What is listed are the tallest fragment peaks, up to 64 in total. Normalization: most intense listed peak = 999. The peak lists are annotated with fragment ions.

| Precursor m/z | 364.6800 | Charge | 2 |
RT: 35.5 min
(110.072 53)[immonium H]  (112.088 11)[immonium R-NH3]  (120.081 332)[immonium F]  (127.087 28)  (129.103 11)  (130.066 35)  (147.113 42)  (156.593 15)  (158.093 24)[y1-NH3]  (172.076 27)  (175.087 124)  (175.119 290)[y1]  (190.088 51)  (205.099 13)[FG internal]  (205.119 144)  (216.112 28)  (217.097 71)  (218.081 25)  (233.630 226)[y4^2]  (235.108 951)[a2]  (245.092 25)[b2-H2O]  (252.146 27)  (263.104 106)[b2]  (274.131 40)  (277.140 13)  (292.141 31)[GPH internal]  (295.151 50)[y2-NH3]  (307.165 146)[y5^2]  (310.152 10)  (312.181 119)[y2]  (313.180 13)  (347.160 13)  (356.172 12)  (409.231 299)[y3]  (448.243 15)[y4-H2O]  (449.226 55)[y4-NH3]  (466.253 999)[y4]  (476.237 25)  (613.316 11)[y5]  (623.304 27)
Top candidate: DFGPHR - 0.99
Modifications: none
Monoisotopic mass: 727.3402 Da
Precursor mass error: +7.2 ppm
Explained intensity: 83%
Taxon: Homo sapiens
Precursor neutral mass: 727.345 Da
Residues the ladder does not order: none

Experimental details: Organism(s): Homo sapiens. The fragmentation method was HCD.